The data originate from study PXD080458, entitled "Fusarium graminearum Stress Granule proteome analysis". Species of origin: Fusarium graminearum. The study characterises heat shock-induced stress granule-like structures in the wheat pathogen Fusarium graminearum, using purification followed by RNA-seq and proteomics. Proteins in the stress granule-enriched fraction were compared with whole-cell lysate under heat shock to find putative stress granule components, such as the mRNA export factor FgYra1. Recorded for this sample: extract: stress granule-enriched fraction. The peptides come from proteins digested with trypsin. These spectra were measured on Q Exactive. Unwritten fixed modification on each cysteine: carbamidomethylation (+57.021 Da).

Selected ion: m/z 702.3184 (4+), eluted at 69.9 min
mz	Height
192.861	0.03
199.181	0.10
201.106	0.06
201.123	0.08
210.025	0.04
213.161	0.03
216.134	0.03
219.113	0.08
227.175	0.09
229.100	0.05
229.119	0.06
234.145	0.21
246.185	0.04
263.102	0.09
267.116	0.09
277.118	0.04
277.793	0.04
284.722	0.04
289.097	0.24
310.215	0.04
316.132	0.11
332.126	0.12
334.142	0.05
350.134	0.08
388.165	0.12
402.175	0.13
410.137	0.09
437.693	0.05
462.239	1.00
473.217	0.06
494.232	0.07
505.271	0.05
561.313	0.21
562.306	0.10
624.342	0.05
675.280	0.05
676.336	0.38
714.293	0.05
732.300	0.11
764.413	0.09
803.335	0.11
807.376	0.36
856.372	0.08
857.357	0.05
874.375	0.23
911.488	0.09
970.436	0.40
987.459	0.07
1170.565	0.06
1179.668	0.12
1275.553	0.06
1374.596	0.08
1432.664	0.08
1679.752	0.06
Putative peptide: VEQCGTGAALCQVFDSIYMDVPMSK
Probability correct: 99%
Lower-ranked matches: none in contention
Backbone bonds with an ion: 15 of 24 | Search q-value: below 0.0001 | From protein: End binding 1 protein (FUG_LOCUS103818, A0A1B0P444) | Location: 23-47 | Organism: Gibberella zeae | Observed mass: 2805.244 Da
What each peak is:
201.106,internal PM-CO
201.123,a2
216.134,y2-H2O
229.100,internal PM
229.119,b2
234.145,y2
263.102,internal FD
289.097,internal QC
316.132,internal PMS
332.126,internal FDS-H2O
350.134,internal FDS
388.165,internal CQV
410.137,internal YMD
462.239,y4
473.217,internal ALCQ
561.313,y5
675.280,b6
676.336,y6
714.293,b7-H2O
732.300,b7
803.335,b8
807.376,y7
856.372,b9-H2O
857.357,b9-NH3
874.375,b9
970.436,y8
987.459,b10
1170.565,y10
1275.553,b12
1374.596,b13
1432.664,y12